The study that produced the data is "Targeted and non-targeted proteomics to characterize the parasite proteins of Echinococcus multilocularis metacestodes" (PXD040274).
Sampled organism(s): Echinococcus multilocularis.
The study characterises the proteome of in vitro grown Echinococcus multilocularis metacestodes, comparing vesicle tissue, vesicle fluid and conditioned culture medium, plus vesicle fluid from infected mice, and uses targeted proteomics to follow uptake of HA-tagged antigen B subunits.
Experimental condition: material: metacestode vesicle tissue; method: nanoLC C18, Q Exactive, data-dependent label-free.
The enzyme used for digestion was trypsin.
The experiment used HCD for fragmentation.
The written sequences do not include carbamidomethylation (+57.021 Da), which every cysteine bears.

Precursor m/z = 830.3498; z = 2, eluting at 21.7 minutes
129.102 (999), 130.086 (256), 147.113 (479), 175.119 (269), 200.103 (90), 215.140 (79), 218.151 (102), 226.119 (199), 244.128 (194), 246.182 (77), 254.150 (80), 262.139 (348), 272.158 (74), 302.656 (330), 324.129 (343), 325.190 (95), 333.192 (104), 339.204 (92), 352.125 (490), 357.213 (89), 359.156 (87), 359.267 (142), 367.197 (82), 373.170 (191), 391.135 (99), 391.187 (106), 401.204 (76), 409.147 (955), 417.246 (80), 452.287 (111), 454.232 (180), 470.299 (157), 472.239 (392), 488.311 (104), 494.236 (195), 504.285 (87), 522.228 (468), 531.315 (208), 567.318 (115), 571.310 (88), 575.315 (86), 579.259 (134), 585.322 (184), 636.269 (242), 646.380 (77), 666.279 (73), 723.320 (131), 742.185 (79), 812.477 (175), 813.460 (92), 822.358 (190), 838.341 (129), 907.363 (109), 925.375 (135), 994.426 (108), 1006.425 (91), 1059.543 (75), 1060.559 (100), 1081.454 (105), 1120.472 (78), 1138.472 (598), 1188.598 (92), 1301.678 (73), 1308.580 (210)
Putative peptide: (ac)-GDHGIGSGDSVNMEDK (99%)
Precursor neutral mass: 1658.685 Da
Labelled peaks:
129.102 999 y1-18
130.086 256 y1-17
147.113 479 y1
175.119 269 unassigned
200.103 90 unassigned
215.140 79 unassigned
218.151 102 unassigned
226.119 199 unassigned
244.128 194 y2-18
246.182 77 unassigned
254.150 80 unassigned
262.139 348 y2
272.158 74 unassigned
302.656 330 unassigned
324.129 343 a3
325.190 95 unassigned
333.192 104 unassigned
339.204 92 unassigned
352.125 490 b3
357.213 89 unassigned
359.156 87 internal GDSV
359.267 142 unassigned
367.197 82 unassigned
373.170 191 y3-18
391.135 99 b4-18
391.187 106 y3
401.204 76 unassigned
409.147 955 b4
417.246 80 unassigned
452.287 111 unassigned
454.232 180 unassigned
470.299 157 unassigned
472.239 392 unassigned
488.311 104 unassigned
494.236 195 a5
504.285 87 unassigned
522.228 468 b5
531.315 208 unassigned
567.318 115 unassigned
571.310 88 unassigned
575.315 86 unassigned
579.259 134 b6
585.322 184 unassigned
636.269 242 y5
646.380 77 unassigned
666.279 73 b7
723.320 131 y14(2+)
742.185 79 unassigned
812.477 175 unassigned
813.460 92 unassigned
822.358 190 y7
838.341 129 b9
907.363 109 b10-18
925.375 135 b10
994.426 108 y9
1006.425 91 b11-18
1059.543 75 unassigned
1060.559 100 unassigned
1081.454 105 y10
1120.472 78 b12-18
1138.472 598 b12
1188.598 92 unassigned
1301.678 73 unassigned
1308.580 210 y13